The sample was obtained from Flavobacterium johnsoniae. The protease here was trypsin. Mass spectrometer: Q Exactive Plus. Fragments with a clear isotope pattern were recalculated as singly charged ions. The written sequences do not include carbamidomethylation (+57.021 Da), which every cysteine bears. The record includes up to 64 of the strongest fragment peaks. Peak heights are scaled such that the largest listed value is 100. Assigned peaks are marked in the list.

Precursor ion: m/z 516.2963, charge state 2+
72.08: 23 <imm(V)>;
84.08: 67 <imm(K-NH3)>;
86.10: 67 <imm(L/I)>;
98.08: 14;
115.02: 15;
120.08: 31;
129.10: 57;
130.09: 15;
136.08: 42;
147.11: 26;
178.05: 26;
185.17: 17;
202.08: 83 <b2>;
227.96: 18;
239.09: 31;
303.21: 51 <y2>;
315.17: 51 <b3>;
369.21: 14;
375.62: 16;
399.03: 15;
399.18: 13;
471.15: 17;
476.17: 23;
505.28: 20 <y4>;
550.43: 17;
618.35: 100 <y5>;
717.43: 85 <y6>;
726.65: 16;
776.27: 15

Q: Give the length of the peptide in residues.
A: It has 9 residues.

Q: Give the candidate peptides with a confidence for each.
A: SNLVLSDKR (prob. 0.99)

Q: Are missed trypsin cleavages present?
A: 1, after K8.